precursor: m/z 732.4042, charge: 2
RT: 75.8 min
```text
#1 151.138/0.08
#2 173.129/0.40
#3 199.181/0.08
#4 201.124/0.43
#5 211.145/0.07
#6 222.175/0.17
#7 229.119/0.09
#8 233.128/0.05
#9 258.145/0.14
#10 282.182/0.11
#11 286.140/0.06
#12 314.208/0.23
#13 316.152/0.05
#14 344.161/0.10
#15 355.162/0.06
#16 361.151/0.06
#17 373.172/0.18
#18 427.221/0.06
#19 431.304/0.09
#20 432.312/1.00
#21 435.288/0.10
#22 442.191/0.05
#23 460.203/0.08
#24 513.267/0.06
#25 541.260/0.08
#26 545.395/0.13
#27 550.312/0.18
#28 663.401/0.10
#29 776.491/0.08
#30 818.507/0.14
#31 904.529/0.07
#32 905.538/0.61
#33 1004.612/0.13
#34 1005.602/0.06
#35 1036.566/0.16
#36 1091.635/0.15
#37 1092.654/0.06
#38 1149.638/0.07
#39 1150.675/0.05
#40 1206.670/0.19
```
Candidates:
* SGLDSVSSWLPLAK[+4.0251]: 0.99
PTMs: a SILAC label on K14
Mass error: -2.1 ppm
Intensity explained: 67%
Source protein: Alpha- and gamma-adaptin-binding protein p34 (AAGAB, Q6PD74)
Residues: 90-103
Organism: Homo sapiens
Fragment annotation: [(151.138, "y1"), (201.124, "int(LD-28)"), (211.145, "int(LP)"), (222.175, "y2"), (229.119, "int(LD)"), (258.145, "b3"), (282.182, "int(PLA)"), (286.140, "int(GLD)"), (316.152, "int(LDS)"), (355.162, "b4-18"), (361.151, "int(SSW)"), (373.172, "b4"), (432.312, "y4"), (442.191, "b5-18"), (460.203, "b5"), (541.260, "b6-18"), (545.395, "y5"), (818.507, "y7"), (905.538, "y8"), (1004.612, "y9"), (1091.635, "y10"), (1206.670, "y11")]

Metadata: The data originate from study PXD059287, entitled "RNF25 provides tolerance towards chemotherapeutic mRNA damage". The biological source of the sample is Homo sapiens. Experimental condition: strain: HAP1; material: cells; dose: 5 µM; time: 4 hours; extract: diGly (ubiquitin remnant) peptide enrichment. Proteolysis was carried out with trypsin. Instrument used: Q Exactive Plus. Fragmentation used: HCD.